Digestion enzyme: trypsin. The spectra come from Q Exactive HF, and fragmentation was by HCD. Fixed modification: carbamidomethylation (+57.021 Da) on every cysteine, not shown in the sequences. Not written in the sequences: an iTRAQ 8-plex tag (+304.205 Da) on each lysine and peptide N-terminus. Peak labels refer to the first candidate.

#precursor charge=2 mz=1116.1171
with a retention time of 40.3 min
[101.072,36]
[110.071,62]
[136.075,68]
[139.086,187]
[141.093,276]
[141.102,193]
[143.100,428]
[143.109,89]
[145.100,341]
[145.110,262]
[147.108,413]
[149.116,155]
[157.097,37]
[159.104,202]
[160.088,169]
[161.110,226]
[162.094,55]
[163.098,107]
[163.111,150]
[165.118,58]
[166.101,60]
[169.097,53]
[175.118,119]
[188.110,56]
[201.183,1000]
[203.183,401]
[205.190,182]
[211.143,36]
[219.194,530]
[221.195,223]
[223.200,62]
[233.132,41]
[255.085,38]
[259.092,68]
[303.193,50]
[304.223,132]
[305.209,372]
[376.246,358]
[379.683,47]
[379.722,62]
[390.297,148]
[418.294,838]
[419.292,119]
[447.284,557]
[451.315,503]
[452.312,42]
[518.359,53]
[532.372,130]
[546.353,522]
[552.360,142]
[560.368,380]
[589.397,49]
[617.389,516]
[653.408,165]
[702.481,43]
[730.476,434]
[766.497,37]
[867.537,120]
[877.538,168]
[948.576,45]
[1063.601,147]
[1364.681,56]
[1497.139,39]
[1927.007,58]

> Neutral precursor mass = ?
The neutral mass is 2230.220 Da, from (m/z − 1.00728) × 2.

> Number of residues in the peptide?
The peptide is 15 residues long.

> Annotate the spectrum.
y1 at 451.315; y2 at 552.360; y3 at 653.408; y4 at 766.497; y5 at 867.537; b1 at 418.294; b2 at 546.353; b3 at 617.389; b4 at 730.476; b5 at 877.538; b6 at 948.576; b7 at 1063.601; b10 at 1364.681; a1 at 390.297; a2 at 518.359; a3 at 589.397; a4 at 702.481; imm Q at 101.072; whole tag at 305.209

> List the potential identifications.
LQALFADEGDTITTK (99%)

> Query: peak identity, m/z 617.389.
m/z 617.389 is identified as b3, representing the first 3 residues (LQA), charge 1+.

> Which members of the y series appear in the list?
y1, y2, y3, y4 and y5.

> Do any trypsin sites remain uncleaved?
No missed cleavages.